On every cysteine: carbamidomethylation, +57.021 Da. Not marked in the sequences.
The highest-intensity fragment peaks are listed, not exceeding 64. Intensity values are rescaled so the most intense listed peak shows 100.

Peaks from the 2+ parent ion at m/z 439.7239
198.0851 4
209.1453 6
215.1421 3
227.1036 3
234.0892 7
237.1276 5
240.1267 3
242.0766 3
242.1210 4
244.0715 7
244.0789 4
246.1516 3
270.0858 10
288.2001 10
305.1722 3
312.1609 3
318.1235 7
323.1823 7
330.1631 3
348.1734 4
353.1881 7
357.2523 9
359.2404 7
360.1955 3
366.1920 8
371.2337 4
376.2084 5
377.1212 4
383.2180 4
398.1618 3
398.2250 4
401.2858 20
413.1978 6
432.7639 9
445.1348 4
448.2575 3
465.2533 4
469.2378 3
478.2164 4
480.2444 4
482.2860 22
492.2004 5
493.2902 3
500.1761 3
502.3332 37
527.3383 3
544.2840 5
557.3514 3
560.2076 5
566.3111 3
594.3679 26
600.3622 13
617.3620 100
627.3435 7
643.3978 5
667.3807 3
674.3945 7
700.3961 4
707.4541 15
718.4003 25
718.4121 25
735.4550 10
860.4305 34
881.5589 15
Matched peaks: y_2 288.2001 | y_3 401.2858 | y_4 502.3332 | y_5 617.3620 | y_6 718.4121 | y_6-H2O 700.3961 | b_2-H2O 244.0715 | a_2 234.0892 | internal DTI 330.1631
Matches: {"CTDTIIR": 0.99}
Modified residues: only the fixed ones; Molecular formula: C35H63N11O13S; Calculated mass: 877.4328 Da; Mass error: +0.6 ppm; Share of listed intensity explained: 36%; Bonds covered: 5 of 6; Neutral mass: 877.433 Da; Order not fixed by the main ion series: I6-R7

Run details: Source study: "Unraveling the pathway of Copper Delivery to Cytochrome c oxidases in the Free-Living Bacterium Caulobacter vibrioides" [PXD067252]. organism=Caulobacter vibrioides NA1000. Washed cell pellets lysed by pressure disruption with 0.01% SDS; FASP with DTT/iodoacetamide and overnight trypsin digestion; nanoElute C18 25 cm nano-LC coupled to timsTOF Pro, DDA-PASEF, Mascot search. Enzyme: trypsin. Run on timsTOF Pro.